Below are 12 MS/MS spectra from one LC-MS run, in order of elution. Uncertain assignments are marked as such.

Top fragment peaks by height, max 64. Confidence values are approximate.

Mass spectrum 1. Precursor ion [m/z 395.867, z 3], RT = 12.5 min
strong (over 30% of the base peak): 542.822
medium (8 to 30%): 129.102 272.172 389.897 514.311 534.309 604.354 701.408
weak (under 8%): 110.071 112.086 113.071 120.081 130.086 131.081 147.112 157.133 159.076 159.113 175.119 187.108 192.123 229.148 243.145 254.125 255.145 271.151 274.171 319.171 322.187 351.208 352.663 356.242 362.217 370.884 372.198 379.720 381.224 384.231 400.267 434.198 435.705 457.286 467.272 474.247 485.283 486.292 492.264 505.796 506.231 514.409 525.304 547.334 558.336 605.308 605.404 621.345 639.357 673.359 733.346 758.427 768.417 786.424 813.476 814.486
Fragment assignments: {"175.119": "y1", "319.171": "y3", "434.198": "y4", "733.346": "y7", "435.705": "y8^2+", "110.071": "H immonium", "112.086": "R-NH3 immonium"}
Proposed sequence: TTIHGLEDGSR - 0.90
Likely co-fragmented peptide: TGGRLPGFKPR (3+), giving b2 159.076, y2 272.172, b4 372.198, y3 400.267, b5 485.283, y4 547.334, y5 604.354, b7 639.357, y6 701.408, b8 786.424, y7 814.486

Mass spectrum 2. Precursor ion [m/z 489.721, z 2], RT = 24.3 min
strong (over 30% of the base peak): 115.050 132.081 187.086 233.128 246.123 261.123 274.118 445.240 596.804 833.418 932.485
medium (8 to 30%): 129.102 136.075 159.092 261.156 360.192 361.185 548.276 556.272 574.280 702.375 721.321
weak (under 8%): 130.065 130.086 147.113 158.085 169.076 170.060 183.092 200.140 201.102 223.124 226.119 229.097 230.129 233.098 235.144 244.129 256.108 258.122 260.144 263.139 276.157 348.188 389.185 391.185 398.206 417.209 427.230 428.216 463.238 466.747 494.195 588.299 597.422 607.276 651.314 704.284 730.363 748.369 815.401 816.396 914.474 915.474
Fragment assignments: {"147.113": "y1", "276.157": "y2", "391.185": "y3", "494.195": "y4", "607.276": "y5", "721.321": "y6", "258.122": "b2", "129.102": "y1-H2O", "130.086": "y1-NH3", "704.284": "y6-NH3", "230.129": "a2", "159.092": "W immonium"}
Proposed sequence: AWNLCDEK - 0.90
Likely co-fragmented peptide: SWPYVMKEPSNK (3+), giving y2 261.156, b2 274.118, y3 348.188, y4 445.240, y7 833.418, y8 932.485

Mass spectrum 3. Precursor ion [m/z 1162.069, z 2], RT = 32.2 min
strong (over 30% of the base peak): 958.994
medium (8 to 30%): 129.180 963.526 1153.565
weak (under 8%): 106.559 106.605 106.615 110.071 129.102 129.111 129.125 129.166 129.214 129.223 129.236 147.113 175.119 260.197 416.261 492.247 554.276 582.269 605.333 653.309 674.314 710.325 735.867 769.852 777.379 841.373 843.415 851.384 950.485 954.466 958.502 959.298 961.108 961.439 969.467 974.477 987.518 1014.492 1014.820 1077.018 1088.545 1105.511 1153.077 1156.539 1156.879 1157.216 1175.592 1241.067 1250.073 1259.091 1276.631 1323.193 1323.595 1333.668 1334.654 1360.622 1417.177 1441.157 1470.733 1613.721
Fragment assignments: {"175.119": "y1", "416.261": "y4", "963.526": "y9", "958.994": "y18^2+", "674.314": "b7", "1360.622": "b13", "950.485": "y18-NH3^2+", "1156.539": "b11-H2O", "1153.565": "prec-NH3^2+"}
Proposed sequence: FGSDPAVSQERADIAAYEAAVR - 0.90
Likely co-fragmented peptide: MALEHAGMKPEDIDYVNTHGTSTPLGDICEIK (3+), giving y1 147.113, y2 260.197, y4 492.247, b5 582.269, y5 605.333, b6 653.309, b7 710.325, y7 777.379, b8 841.373, b9 969.467, y9 987.518, y11 1175.592, y13 1333.668, y14 1470.733

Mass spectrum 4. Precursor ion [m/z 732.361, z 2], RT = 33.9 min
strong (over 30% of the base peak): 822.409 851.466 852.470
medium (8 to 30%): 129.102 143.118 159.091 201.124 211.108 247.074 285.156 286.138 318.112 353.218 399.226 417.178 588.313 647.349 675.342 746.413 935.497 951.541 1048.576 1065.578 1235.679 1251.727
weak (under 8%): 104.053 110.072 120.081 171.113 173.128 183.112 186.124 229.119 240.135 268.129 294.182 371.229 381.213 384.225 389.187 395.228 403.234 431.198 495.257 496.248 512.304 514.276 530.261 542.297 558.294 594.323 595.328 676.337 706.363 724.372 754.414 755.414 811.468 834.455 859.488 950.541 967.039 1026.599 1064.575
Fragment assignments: {"647.349": "y6", "746.413": "y7", "859.488": "y8", "159.091": "W immonium"}
Proposed sequence: SESDWLVGLNSTR - 0.90
Likely co-fragmented peptide: MDAVLLFSGQGAQK (2+), giving b2 247.074, b3 318.112, b4 417.178, b5 530.261, y6 588.313, y7 675.342, y8 822.409, y9 935.497, y10 1048.576

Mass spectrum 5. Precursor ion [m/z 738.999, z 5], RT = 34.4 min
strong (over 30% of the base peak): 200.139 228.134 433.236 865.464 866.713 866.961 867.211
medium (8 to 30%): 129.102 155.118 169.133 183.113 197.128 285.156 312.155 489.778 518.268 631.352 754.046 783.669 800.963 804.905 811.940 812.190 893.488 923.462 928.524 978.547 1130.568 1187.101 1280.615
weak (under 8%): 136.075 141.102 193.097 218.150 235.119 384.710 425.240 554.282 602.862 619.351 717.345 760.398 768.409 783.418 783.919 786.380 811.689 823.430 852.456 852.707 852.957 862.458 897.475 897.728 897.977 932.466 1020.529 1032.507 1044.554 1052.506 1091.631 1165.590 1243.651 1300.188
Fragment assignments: {"518.268": "y5", "631.352": "y6", "768.409": "y7", "384.710": "y7^2+", "865.464": "y8", "433.236": "y8^2+", "978.547": "y9", "489.778": "y9^2+", "1091.631": "y10", "602.862": "y11^2+", "800.963": "y15^2+", "928.524": "y18^2+", "619.351": "y18^3+", "893.488": "y26^3+", "228.134": "b2", "285.156": "b3", "200.139": "a2", "235.119": "HP internal", "136.075": "Y immonium"}
Proposed sequence: NIGYLTDVHPKDAPGEKPSAPIADLILPHLGANTR - 0.90

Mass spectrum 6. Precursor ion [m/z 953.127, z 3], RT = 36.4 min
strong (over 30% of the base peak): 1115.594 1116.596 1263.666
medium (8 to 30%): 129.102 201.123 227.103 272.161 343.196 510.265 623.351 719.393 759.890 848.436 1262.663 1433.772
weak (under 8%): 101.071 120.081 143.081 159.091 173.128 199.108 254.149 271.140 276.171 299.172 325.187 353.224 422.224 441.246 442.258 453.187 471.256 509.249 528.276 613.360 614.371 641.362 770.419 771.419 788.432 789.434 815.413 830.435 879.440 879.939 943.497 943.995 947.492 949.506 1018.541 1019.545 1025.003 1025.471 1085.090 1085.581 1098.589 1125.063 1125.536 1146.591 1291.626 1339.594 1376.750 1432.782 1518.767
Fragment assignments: {"1146.591": "y10", "1518.767": "y13", "759.890": "y13^2+", "1025.003": "y17^2+", "1125.063": "y19^2+", "1291.626": "y22^2+", "276.171": "b2", "1025.471": "b9", "1339.594": "b11", "129.102": "y1-H2O", "815.413": "y14-NH3^2+", "101.071": "Q immonium", "120.081": "F immonium", "159.091": "W immonium"}
Proposed sequence: FKDSMSITDWQPFQYLEQHGSKGK - 0.90
Likely co-fragmented peptide: SLAAQGLFPAVEPLSSTSK (2+), giving b2 201.123, b3 272.161, b4 343.196, y4 422.224, b5 471.256, b6 528.276, b7 641.362, y7 719.393, b8 788.432, y8 848.436, y10 1018.541, y11 1115.594, y12 1262.663

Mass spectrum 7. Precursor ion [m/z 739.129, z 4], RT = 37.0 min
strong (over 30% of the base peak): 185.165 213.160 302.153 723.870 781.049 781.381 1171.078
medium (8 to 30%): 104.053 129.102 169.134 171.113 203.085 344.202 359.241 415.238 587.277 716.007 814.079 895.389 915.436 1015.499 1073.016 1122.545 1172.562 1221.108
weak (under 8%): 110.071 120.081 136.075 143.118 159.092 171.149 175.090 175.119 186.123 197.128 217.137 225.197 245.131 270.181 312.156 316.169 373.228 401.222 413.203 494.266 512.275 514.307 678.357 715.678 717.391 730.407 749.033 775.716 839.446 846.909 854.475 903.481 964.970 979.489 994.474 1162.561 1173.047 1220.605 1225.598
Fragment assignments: {"175.119": "y1", "359.241": "y3", "678.357": "y6", "979.489": "y9", "723.870": "y13^2+", "781.381": "y14^2+", "846.909": "y15^2+", "915.436": "y16^2+", "964.970": "y17^2+", "1015.499": "y18^2+", "1073.016": "y19^2+", "715.678": "y19^3+", "1122.545": "y20^2+", "1171.078": "y21^2+", "781.049": "y21^3+", "1220.605": "y22^2+", "814.079": "y22^3+", "213.160": "b2", "344.202": "b3", "415.238": "b4", "514.307": "b5", "587.277": "y11-H2O^2+", "1162.561": "y21-NH3^2+", "185.165": "a2", "143.118": "AV-CO internal", "169.134": "VP-CO internal", "171.113": "AV internal", "175.090": "MA-CO internal", "197.128": "VP internal", "203.085": "MA internal", "217.137": "LM-CO internal", "245.131": "LM internal", "270.181": "AVV internal", "302.153": "MAV internal", "312.156": "PVD internal", "316.169": "LMA internal", "401.222": "MAVV internal", "413.203": "PVDT internal", "512.275": "PVDTV internal", "104.053": "M immonium", "110.071": "H immonium", "120.081": "F immonium", "716.007": "y19^3+ M+1", "1221.108": "y22^2+ M+1"}
Proposed sequence: VLMAVVPVDTVHMDVRPDTAEGFDALR - 0.99

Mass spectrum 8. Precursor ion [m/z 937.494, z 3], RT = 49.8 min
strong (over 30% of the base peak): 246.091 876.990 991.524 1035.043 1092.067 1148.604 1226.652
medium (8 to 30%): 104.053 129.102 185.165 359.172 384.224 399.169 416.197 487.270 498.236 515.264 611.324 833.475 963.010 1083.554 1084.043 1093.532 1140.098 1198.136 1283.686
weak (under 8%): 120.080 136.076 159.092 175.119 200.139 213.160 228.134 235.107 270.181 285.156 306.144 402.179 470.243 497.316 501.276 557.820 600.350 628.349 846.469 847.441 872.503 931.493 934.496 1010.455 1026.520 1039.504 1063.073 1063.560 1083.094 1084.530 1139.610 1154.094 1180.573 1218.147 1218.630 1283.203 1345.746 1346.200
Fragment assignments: {"175.119": "y1", "872.503": "y9", "501.276": "y10^2+", "557.820": "y11^2+", "833.475": "y17^2+", "876.990": "y18^2+", "934.496": "y19^2+", "963.010": "y20^2+", "991.524": "y21^2+", "1035.043": "y22^2+", "1092.067": "y23^2+", "1148.604": "y24^2+", "1198.136": "y25^2+", "1226.652": "y26^2+", "1283.203": "y27^2+", "246.091": "b2", "359.172": "b3", "416.197": "b4", "515.264": "b5", "628.349": "b6", "1026.520": "y22-NH3^2+", "1083.554": "y23-NH3^2+", "1139.610": "y24-H2O^2+", "1140.098": "y24-NH3^2+", "1218.147": "y26-NH3^2+", "399.169": "b4-NH3", "498.236": "b5-NH3", "611.324": "b6-NH3", "487.270": "a5", "600.350": "a6", "931.493": "prec-H2O^3+", "185.165": "VL-CO internal", "200.139": "NI-CO internal", "213.160": "VL internal", "228.134": "NI internal", "270.181": "IGV internal", "285.156": "NIG internal", "384.224": "NIGV internal", "104.053": "M immonium"}
Proposed sequence: MNIGVLNSGGDSPGLNAVIEGVVGAASRR - 0.99

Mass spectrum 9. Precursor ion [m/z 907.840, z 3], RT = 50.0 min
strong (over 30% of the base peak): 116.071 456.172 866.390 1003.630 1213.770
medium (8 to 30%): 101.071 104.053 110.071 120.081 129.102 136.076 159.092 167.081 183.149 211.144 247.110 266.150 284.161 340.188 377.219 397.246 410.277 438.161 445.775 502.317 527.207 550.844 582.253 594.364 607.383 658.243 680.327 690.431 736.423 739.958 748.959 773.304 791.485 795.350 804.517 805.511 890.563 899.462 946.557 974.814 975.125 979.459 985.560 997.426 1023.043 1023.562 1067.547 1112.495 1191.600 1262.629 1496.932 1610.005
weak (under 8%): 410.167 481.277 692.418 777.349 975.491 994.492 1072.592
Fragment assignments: {"116.071": "y1", "247.110": "y2", "773.304": "y8", "1112.495": "y11", "410.277": "b4", "692.418": "b7", "791.485": "b8", "890.563": "b9", "445.775": "b9^2+", "1003.630": "b10", "502.317": "b10^2+", "550.844": "b11^2+", "1213.770": "b12", "607.383": "b12^2+", "1496.932": "b15", "748.959": "b15^2+", "1610.005": "b16", "805.511": "b16^2+", "658.243": "y7-H2O", "997.426": "y10-H2O", "690.431": "b14-H2O^2+", "739.958": "b15-H2O^2+", "183.149": "PL-CO internal", "211.144": "PL internal", "266.150": "PSV-H2O internal", "284.161": "PSV internal", "340.188": "PLE internal", "397.246": "LPSV internal", "456.172": "PDGAD internal", "481.277": "PANVV internal", "527.207": "PDGADA internal", "594.364": "PANVVL internal", "104.053": "M immonium"}
Proposed sequence: KAPLPANVVLPLPSVLPLEPDGADAMP - 0.90

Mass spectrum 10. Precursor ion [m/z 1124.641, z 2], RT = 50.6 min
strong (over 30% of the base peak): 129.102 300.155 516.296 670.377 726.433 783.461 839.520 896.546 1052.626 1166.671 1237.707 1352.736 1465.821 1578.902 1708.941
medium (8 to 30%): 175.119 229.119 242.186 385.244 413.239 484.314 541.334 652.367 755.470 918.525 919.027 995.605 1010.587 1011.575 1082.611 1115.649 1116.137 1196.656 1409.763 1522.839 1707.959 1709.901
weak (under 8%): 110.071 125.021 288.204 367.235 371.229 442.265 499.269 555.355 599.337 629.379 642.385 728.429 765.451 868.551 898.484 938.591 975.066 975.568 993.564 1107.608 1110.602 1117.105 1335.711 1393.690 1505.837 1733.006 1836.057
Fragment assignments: {"175.119": "y1", "288.204": "y2", "516.296": "y4", "629.379": "y5", "726.433": "y6", "839.520": "y7", "938.591": "y8", "995.605": "y9", "1052.626": "y10", "1166.671": "y11", "1237.707": "y12", "1352.736": "y13", "1465.821": "y14", "1578.902": "y15", "1707.959": "y16", "1836.057": "y17", "918.525": "y17^2+", "975.066": "y18^2+", "1010.587": "y19^2+", "229.119": "b2", "300.155": "b3", "413.239": "b4", "541.334": "b5", "670.377": "b6", "783.461": "b7", "896.546": "b8", "1011.575": "b9", "1082.611": "b10", "1196.656": "b11", "1409.763": "b14", "1522.839": "b15", "499.269": "y4-NH3", "1335.711": "y13-NH3", "652.367": "b6-H2O", "765.451": "b7-H2O", "993.564": "b9-H2O", "385.244": "a4", "642.385": "a6", "755.470": "a7", "868.551": "a8", "1116.137": "prec-NH3^2+", "242.186": "LK internal", "367.235": "GVLP internal", "371.229": "LKE internal", "442.265": "ALKE internal", "484.314": "LKEI internal", "919.027": "y17^2+ M+1", "975.568": "y18^2+ M+1"}
Proposed sequence: LDALKEILDANGGVLPLPMIR - 0.99

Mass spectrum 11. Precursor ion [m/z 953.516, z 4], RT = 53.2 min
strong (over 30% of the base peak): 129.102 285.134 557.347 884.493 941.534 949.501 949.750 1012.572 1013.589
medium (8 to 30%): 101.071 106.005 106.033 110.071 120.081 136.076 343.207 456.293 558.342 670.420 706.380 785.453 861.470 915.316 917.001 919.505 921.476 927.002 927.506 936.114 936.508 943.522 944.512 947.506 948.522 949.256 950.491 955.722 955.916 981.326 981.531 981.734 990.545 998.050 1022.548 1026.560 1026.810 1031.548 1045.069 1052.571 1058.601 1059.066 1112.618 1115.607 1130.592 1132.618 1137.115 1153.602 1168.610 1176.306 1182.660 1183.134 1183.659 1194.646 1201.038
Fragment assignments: {"921.476": "y9", "1132.618": "y33^3+", "1176.306": "y34^3+", "285.134": "b2", "917.001": "b17^2+", "129.102": "y1-H2O", "1153.602": "y11-H2O", "981.531": "y19-NH3^2+", "949.256": "prec-NH3^4+", "101.071": "Q immonium", "110.071": "H immonium", "120.081": "F immonium", "949.501": "prec-NH3^4+ M+1", "949.750": "prec-NH3^4+ M+2"}
Proposed sequence: FHMQDVLRAGGVSAIIHEIARIPGALHLDAMTVSGK - 0.60 or other - 0.40

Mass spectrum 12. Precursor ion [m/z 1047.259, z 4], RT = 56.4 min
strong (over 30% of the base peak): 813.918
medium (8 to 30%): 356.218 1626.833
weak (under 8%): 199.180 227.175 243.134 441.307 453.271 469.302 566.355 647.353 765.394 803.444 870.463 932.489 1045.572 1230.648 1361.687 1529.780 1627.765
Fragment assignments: none
Proposed sequence: IGYTSHNLDGILMGQLEDLIMALQHAEMQERLAEAGMS - 0.60 or other - 0.40
Likely co-fragmented peptide: LLEIPPAMNALEGVVMELR (2+), giving b2 227.175, b3 356.218, b4 469.302, b5 566.355, y5 647.353, y7 803.444, y8 932.489, y9 1045.572, y11 1230.648, y12 1361.687, y14 1529.780, y15 1626.833

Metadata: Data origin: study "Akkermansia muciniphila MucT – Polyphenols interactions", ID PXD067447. Organism of origin: Akkermansia muciniphila ATCC BAA-835. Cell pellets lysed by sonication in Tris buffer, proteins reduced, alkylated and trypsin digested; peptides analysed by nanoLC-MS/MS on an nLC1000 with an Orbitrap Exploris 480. Experimental condition: strain: MucT (ATCC BAA-835); material: cells; medium: basal medium; treatment: vehicle control; time: 21 h. The peptides result from digestion with trypsin. The measurements used Orbitrap Exploris 480 as the mass spectrometer and HCD for fragmentation.